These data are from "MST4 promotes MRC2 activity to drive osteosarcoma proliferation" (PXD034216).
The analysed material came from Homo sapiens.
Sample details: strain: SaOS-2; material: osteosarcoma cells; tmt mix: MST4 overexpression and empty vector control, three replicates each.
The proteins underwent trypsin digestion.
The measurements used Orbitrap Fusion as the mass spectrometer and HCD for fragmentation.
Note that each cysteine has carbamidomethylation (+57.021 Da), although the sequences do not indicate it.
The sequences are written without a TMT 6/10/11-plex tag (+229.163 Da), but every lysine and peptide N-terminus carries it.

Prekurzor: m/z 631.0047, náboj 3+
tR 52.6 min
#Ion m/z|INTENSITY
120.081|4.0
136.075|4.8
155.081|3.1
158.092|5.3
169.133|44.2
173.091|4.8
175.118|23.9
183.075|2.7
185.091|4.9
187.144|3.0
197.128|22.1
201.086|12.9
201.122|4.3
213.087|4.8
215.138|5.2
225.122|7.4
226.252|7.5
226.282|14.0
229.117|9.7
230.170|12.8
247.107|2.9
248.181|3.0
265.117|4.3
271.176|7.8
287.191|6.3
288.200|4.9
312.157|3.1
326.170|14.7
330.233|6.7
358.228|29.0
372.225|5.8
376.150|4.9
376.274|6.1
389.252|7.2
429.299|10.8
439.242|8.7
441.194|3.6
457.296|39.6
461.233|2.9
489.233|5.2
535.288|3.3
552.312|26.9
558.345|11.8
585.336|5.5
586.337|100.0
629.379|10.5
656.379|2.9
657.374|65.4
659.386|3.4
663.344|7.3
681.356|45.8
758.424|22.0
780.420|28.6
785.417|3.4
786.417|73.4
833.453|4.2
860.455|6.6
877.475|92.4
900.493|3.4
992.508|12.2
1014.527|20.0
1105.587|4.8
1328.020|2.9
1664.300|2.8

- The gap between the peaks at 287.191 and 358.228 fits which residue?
  The spacing of 71.037 matches alanine (A), whose residue mass is 71.037.

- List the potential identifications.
  GAVEAELDPVEYTLR - 0.99

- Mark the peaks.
  imm Y 136.075 | y1-NH3 158.092 | internal-PV-CO 169.133 | internal-EA-CO 173.091 | y1 175.118 | internal-EA-H2O 183.075 | internal-DP-CO 185.091 | internal-TL-CO 187.144 | internal-PV 197.128 | internal-EA 201.086 | internal-VE-CO 201.122 | internal-DP 213.087 | internal-TL 215.138 | internal-VE 229.117 | intact tag 230.170 | internal-YT-H2O 247.107 | internal-YT 265.117 | y2-NH3 271.176 | b1 287.191 | y2 288.200 | internal-DPV 312.157 | internal-LDP 326.170 | a2 330.233 | b2 358.228 | y3-NH3 372.225 | y3 389.252 | a3 429.299 | y7^2 439.242 | internal-DPVE 441.194 | b3 457.296 | internal-PVEY 489.233 | y4-NH3 535.288 | y4 552.312 | a4 558.345 | b4 586.337 | a5 629.379 | b5 657.374 | y5-H2O 663.344 | y5 681.356 | a6 758.424 | y6 780.420 | b6 786.417 | y7-NH3 860.455 | y7 877.475 | y8 992.508 | b8 1014.527 | y9 1105.587

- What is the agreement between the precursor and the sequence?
  Calculated m/z: 631.0052; error: -0.8 ppm.

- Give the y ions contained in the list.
  y1, y2, y3, y4, y5, y6, y7, y8 and y9.

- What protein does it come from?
  Ribonuclease P protein subunit p20 (POP7, O75817), residues 9 to 23.